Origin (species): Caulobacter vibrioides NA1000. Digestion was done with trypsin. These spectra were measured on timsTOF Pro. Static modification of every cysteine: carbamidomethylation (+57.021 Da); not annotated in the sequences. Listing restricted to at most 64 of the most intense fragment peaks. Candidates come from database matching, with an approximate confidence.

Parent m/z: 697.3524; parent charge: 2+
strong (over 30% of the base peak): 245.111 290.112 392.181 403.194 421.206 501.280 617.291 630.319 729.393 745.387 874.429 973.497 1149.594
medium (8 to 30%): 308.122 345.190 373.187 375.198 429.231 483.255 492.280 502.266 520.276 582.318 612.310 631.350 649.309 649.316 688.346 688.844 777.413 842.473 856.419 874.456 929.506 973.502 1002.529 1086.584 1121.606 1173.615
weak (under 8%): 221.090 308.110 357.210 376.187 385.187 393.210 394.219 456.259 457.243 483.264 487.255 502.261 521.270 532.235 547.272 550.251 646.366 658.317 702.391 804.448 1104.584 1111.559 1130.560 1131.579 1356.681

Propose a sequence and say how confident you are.
GYSLVEKPGAFPE, near certain, 99%

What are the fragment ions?
874.429 = y8; 973.497 = y9; 1149.594 = b11; 245.111 = y2; 617.291 = y6; 745.387 = y7; 403.194 = b4-H2O; 290.112 = b3-H2O; 392.181 = y3; 421.206 = b4; 308.122 = b3; 520.276 = b5; 1002.529 = b10; 492.280 = a5; 1086.584 = y10; 1173.615 = y11; 649.316 = b6; 856.419 = y8-H2O; 777.413 = b7; 429.231 = int. SLVE; 373.187 = int. PGAF; 502.266 = b5-H2O; 688.844 = prec-NH3++; 688.346 = prec-H2O++; 874.456 = b8; 393.210 = a4; 1131.579 = b11-H2O; 357.210 = int. VEK; 487.255 = y9++; 221.090 = b2; 457.243 = b9-H2O++

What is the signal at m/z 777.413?
Assignment for m/z 777.413: b7, i.e. the first 7 residues (GYSLVEK), charge 1+.

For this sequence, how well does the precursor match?
The m/z should be 697.3535 in theory, so the error is -1.6 ppm.

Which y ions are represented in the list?
y2, y3, y6, y7, y8, y9, y10 and y11.